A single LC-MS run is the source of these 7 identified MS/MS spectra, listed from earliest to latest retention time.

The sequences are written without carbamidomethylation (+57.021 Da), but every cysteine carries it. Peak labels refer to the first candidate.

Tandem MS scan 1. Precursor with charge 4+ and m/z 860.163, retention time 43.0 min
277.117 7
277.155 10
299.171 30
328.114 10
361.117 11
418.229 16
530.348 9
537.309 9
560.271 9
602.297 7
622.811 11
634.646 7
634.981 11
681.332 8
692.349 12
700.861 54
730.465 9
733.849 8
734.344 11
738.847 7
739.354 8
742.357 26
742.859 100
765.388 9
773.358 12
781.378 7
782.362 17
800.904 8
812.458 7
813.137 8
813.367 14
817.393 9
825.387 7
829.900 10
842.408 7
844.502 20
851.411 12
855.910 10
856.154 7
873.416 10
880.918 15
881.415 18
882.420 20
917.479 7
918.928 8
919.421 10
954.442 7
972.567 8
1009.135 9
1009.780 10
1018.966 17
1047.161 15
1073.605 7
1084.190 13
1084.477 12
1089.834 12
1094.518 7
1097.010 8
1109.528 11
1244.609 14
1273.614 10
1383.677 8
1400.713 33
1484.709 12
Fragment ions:
y4	530.35
y6 +SL	730.47
y7 +N	844.50
y8 +Q	972.57
y9 +T	1073.61
y9++	537.31
y12 +PDD	1400.71
y12++	700.86
y13++ +E	765.39
y14++ +A	800.90
y15++ +C	880.92
y20+++	773.36
y26+++	1009.14
b3 +AVQ	299.17
b10++	560.27
b12++ +LE	681.33
b13++ +D	738.85
b14++ +S	782.36
b16++ +IC	918.93
b17++ +A	954.44
b18++ +E	1018.97
y12-NH3	1383.68
y12-NH3++	692.35
b15-H2O++	829.90
int. PDD	328.11
int. CAE	361.12
b13++ isotope	739.35
y15++ isotope	881.42
b16++ isotope	919.42
Top candidate: AVQLNFHDGHLEDSICAEPDDTQNSLNIKR as its M+1 isotope 0.99
Intensity explained: 46%
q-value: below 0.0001
Protein's organism: Psylliodes chrysocephalus
Precursor neutral mass: 3436.623 Da (M+1 peak)

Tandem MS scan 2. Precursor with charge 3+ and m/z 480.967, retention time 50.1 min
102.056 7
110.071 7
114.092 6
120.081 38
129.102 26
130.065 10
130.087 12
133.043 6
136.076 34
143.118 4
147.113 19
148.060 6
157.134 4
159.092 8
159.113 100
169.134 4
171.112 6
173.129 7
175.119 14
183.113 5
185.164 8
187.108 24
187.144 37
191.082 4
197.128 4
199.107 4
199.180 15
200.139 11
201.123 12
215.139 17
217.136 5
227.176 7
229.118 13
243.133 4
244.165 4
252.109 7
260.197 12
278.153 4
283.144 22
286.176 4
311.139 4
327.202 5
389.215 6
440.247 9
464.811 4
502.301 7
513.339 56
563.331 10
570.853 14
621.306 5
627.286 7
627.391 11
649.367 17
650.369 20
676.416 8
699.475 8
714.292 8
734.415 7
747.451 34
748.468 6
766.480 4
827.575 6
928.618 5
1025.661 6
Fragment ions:
y1 +K	147.11
y2 +L	260.20
y3++ +I	187.14
y6 +VNI	699.48
y7 +K	827.58
y8 +T	928.62
y8++	464.81
y9 +P	1025.66
y9++	513.34
y10++ +D	570.85
y11++ +I	627.39
b2 +SV	187.11
y1-H2O	129.10
y1-NH3	130.09
a2	159.11
int. PTK	327.20
Top candidate: SVIDPTKVNIILK as its M+1 isotope 0.99
Intensity explained: 43%
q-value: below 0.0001
Protein's organism: Psylliodes chrysocephalus
Precursor neutral mass: 1439.879 Da (M+1 peak)

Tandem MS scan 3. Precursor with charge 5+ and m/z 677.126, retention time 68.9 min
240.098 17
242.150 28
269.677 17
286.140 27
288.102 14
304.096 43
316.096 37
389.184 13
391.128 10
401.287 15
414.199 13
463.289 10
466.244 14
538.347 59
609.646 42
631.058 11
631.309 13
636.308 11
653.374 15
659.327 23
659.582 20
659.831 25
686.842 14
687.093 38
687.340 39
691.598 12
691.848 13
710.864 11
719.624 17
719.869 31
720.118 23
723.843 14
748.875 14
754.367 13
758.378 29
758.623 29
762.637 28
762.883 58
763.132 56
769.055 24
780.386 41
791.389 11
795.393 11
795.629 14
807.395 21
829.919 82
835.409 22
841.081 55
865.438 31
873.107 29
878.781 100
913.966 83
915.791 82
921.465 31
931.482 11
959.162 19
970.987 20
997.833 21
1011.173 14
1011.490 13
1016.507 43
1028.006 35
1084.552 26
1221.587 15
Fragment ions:
y3 +LIR	401.29
y4 +H	538.35
y4++	269.68
y5 +D	653.37
y7 +MF	931.48
y7++	466.24
y10++ +RDD	659.33
y11++ +E	723.84
y12++ +L	780.39
y13++ +V	829.92
y14++ +A	865.44
y15++ +P	913.97
y15+++	609.65
y16++ +N	970.99
y17++ +N	1028.01
y18++ +L	1084.55
y19+++ +H	769.06
y20+++ +D	807.40
y21+++ +T	841.08
y22+++ +L	878.78
y23+++ +Q	921.47
y24+++ +L	959.16
y26+++ +GD	1016.51
b4	391.13
b3-H2O	316.10
int. LQ	242.15
int. GDL	286.14
int. MGD	304.10
int. GDLQ	414.20
y10++ isotope	659.83
Top candidate: DSMGDLQLTDHLNNPAVLERDDMFDHLIR as its M+1 isotope 0.98
Intensity explained: 57%
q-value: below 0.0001
Protein's organism: Psylliodes chrysocephalus
Precursor neutral mass: 3380.594 Da (M+1 peak)

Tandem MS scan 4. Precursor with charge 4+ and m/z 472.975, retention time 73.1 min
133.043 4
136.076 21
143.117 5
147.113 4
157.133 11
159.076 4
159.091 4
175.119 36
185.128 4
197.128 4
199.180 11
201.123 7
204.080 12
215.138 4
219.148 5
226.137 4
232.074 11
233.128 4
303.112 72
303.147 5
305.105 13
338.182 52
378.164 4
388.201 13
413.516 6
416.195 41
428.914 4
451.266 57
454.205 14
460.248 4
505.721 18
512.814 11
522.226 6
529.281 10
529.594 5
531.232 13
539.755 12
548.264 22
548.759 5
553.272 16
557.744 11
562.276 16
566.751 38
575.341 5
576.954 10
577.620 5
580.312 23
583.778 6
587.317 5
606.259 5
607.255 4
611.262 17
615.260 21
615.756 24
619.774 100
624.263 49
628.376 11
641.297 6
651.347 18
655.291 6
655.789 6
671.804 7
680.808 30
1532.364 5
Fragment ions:
y1 +R	175.12
y2 +Y	338.18
y3 +L	451.27
y3++	226.14
y4 +E	580.31
y5 +A	651.35
y9++	531.23
y10++ +A	566.75
y11++ +D	624.26
y12++ +L	680.81
b2 +CA	232.07
b3 +A	303.11
b4 +L	416.20
b5 +I	529.28
y9-H2O++	522.23
y10-H2O++	557.74
y11-H2O++	615.26
y11-NH3++	615.76
y12-H2O++	671.80
a1	133.04
a2	204.08
a4	388.20
int. AL-CO	157.13
int. AS	159.08
int. AL	185.13
immonium Y	136.08
Top candidate: CAALILDASGLDAELYR and a calcium ion in place of two protons (+37.947 Da), position not fixed by the fragments 0.90
Protein's organism: Psylliodes chrysocephalus
Precursor neutral mass: 1887.871 Da

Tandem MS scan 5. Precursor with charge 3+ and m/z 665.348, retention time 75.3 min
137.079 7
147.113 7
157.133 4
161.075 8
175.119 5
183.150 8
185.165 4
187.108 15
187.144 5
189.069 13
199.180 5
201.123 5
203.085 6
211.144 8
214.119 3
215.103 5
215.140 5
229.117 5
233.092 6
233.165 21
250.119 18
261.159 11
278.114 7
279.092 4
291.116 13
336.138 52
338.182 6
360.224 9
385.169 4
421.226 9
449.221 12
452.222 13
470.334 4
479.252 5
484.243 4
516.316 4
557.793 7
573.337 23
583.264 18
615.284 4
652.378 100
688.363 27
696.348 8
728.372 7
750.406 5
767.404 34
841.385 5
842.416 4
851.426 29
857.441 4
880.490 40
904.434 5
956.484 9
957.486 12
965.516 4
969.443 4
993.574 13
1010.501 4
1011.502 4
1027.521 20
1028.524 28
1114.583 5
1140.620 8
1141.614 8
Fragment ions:
y1 +K	147.11
y3 +NV	360.22
y5 +GV	516.32
y6 +G	573.34
y7 +D	688.36
y8 +Y	851.43
b2 +NY	278.11
b5 +LSH	615.28
b6 +L	728.37
b8 +LD	956.48
b9 +A	1027.52
b9-NH3	1010.50
a2	250.12
int. GGV	214.12
int. LSH	338.18
b8 isotope	957.49
b9-NH3 isotope	1011.50
b9 isotope	1028.52
Top candidate: NYLSHLLDAIYDGGVNVK as its M+3 isotope 0.99
Intensity explained: 29%
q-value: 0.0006
Precursor neutral mass: 1993.022 Da (M+3 peak)

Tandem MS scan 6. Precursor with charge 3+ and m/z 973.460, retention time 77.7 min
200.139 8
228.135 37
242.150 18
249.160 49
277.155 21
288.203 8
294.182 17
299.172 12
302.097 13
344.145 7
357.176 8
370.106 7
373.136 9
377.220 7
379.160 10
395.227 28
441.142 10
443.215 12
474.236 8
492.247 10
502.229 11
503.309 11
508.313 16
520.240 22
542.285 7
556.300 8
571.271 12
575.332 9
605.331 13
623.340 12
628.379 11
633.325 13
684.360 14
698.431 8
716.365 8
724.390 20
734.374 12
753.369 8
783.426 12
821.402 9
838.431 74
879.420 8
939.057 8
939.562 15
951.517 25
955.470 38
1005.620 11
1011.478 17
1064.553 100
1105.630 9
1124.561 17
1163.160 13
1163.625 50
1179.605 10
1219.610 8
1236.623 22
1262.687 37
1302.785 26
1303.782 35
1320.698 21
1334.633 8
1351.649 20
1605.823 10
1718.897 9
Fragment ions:
y2 +FK	294.18
y3 +T	395.23
y4 +L	508.31
y5 +D	623.34
y6 +T	724.39
y7 +N	838.43
y8 +I	951.52
y10 +NN	1179.61
y11 +G	1236.62
y12 +N[Deamidated]	1351.65
b3 +AGL	242.15
b5 +YD	520.24
b6 +I	633.33
b7 +T	734.37
b9 +YN	1011.48
b10 +I	1124.56
y2-NH3	277.16
y3-H2O	377.22
y5-H2O	605.33
y7-NH3	821.40
y12-NH3	1334.63
b5-H2O	502.23
b7-H2O	716.37
b8-H2O	879.42
a5	492.25
int. NIA	299.17
int. ADD	302.10
int. AADD	373.14
int. TYN	379.16
Top candidate: AGLYDITYNIAADDAN[Deamidated]GNNINTDLTFK 0.98
Intensity explained: 43%
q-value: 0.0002
Protein's organism: Psylliodes chrysocephalus
Precursor neutral mass: 2917.358 Da

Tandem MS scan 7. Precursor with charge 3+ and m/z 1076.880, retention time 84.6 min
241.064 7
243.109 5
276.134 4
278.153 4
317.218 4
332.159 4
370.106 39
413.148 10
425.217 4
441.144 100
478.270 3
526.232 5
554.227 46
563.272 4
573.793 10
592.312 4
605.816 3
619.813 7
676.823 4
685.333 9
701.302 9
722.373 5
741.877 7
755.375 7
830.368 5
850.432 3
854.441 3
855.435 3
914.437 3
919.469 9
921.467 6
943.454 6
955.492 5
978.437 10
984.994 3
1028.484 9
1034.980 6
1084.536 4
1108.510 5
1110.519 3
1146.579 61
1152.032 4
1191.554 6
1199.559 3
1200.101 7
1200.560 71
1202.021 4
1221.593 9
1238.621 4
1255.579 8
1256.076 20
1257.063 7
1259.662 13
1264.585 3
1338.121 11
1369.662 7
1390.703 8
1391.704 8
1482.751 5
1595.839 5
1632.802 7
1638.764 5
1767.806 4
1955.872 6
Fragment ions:
y3 +IGK	317.22
y6 +FEE	722.37
y7 +Q	850.43
y8 +A	921.47
y10 +PQ	1146.58
y10++	573.79
y11 +L	1259.66
y12 +M	1390.70
y14 +NQ	1632.80
b9	914.44
b10 +N	1028.48
b11++ +P	563.27
b12 +L	1238.62
b12++	619.81
b13 +M	1369.66
b13++	685.33
b14 +L	1482.75
b14++	741.88
b15 +I	1595.84
b16++ +N	855.44
b17++ +Q	919.47
b18++ +M	984.99
b11-NH3	1108.51
b12-NH3	1221.59
b13-NH3++	676.82
int. NAG	243.11
int. PQAQ	425.22
y12 isotope	1391.70
Top candidate: KMPDNAGSINPLMLINQMLPQAQFEEIGK as its M+1 isotope 0.99
Intensity explained: 34%
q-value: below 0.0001
Protein's organism: Psylliodes chrysocephalus
Precursor neutral mass: 3227.618 Da (M+1 peak)

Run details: Species: Psylliodes chrysocephalus. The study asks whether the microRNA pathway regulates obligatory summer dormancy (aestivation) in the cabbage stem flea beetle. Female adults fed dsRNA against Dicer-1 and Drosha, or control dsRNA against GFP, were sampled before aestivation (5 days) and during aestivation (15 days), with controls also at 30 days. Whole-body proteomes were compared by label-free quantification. Recorded for this sample: material: whole body, adult females (pool of 4). The digestion used trypsin. Instrument and fragmentation method: Q Exactive, HCD.